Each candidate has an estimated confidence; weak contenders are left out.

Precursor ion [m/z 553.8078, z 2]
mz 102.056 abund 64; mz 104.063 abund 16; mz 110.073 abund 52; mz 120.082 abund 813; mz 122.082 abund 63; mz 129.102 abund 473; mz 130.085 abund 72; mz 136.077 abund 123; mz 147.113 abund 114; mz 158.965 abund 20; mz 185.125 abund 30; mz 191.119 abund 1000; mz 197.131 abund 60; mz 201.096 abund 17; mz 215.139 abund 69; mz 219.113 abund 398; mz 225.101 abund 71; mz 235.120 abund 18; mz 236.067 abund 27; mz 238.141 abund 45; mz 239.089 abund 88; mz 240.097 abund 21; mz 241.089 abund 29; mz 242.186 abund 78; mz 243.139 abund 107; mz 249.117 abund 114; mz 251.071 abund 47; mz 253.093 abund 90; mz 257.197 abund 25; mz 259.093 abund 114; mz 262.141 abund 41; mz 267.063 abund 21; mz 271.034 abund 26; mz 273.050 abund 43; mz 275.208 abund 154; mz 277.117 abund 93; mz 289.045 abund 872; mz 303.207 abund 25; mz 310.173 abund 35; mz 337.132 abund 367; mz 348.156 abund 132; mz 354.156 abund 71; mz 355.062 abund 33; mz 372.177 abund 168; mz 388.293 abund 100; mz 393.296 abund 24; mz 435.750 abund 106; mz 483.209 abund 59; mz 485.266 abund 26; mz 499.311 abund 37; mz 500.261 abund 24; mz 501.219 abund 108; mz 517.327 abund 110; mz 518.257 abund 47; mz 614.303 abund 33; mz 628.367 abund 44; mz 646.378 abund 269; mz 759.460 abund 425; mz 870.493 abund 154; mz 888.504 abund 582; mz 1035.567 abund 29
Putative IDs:
  AFELEELKK, probability 50%
  AFEIEELKK, probability 50%
These differ only by I and L, which have the same mass.
Measured neutral mass: 1105.601 Da
Fragment annotation (top candidate):
| m/z | ion |
|---|---|
| 102.056 | E immonium |
| 120.082 | F immonium |
| 129.102 | y1-H2O |
| 130.085 | y1-NH3 |
| 147.113 | y1 |
| 191.119 | a2 |
| 219.113 | b2 |
| 242.186 | internal LK |
| 257.197 | y2-H2O |
| 259.093 | internal EE |
| 275.208 | y2 |
| 277.117 | internal FE |
| 348.156 | b3 |
| 372.177 | internal ELE |
| 388.293 | y3 |
| 435.750 | y7-H2O^2 |
| 501.219 | internal ELEE |
| 517.327 | y4 |
| 628.367 | y5-H2O |
| 646.378 | y5 |
| 759.460 | y6 |
| 870.493 | y7-H2O |
| 888.504 | y7 |
| 1035.567 | y8 |

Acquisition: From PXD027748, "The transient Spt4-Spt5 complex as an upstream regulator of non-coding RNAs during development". Sample from Paramecium tetraurelia. The sample: material: whole-cell extract; time: beginning of sexual cycle (meiosis); medium: WGP medium, then starved; extract: anti-FLAG immunoprecipitate. Protease for the digest: trypsin. The instrument was Q Exactive.